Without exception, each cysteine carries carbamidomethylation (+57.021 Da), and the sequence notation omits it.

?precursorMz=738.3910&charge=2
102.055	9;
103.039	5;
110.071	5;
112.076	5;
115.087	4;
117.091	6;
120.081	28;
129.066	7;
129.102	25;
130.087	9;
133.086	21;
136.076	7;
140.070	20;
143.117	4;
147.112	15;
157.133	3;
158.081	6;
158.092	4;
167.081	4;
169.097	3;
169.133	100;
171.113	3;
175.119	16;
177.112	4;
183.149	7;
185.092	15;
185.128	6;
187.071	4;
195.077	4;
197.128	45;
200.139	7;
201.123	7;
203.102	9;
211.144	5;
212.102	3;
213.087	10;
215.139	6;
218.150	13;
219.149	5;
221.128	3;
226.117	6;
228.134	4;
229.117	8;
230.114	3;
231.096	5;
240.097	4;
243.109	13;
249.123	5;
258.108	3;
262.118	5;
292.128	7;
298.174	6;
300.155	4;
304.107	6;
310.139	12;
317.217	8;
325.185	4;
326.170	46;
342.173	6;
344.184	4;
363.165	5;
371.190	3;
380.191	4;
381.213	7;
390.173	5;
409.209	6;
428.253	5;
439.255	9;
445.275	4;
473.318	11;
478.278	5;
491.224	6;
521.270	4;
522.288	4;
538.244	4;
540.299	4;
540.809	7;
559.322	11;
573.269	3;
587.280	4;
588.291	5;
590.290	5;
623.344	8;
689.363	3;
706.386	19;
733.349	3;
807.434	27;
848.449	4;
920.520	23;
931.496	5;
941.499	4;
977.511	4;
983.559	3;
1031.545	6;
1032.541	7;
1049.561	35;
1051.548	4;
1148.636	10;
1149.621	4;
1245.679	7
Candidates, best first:
1) ETPVELTFNQVAK, probability 99%
Mods: none
Formula: C66H106N16O22
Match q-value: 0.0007
Protein match: Transcription termination/antitermination protein NusG (nusG, A0QS44)
Residues: 267-279
Peak assignments: 147.11: y1+, 218.15: y2+, 317.22: y3+, 445.28: y4+, 559.32: y5+, 706.39: y6+, 807.43: y7+, 920.52: y8+, 1049.56: y9+, 1148.64: y10+, 1245.68: y11+, 623.34: y11++, 231.10: b2+, 129.10: y1-H2O+, 130.09: y1-NH3+, 200.14: y2-H2O+, 201.12: y2-NH3+, 428.25: y4-NH3+, 689.36: y6-NH3+, 1031.55: y9-H2O+, 1032.54: y9-NH3+, 213.09: b2-H2O+, 310.14: b3-H2O+, 409.21: b4-H2O+, 538.24: b5-H2O+, 102.06: a1+, 203.10: a2+, 300.16: a3+, 298.17: int. TPV, 326.17: int. PVE, 342.17: int. NQV, 363.17: int. TFN, 390.17: int. FNQ, 439.26: int. PVEL, 491.22: int. TFNQ, 540.30: int. PVELT, 120.08: imm F

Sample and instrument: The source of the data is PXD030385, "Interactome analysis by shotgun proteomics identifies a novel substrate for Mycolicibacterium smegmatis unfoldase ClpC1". Sampled organism(s): Mycolicibacterium smegmatis MC2 155. Anti-FLAG co-IP, SDS-PAGE, in-gel DTT/iodoacetamide and trypsin digestion, C18 desalting; Ultimate 3000 nano-LC, 150-min gradient, Q Exactive Orbitrap, data-dependent top10 HCD. The sample: strain: MC2155; treatment: anti-FLAG co-immunoprecipitation. Peptides were produced with trypsin as the protease. The mass spectrometer was Q Exactive.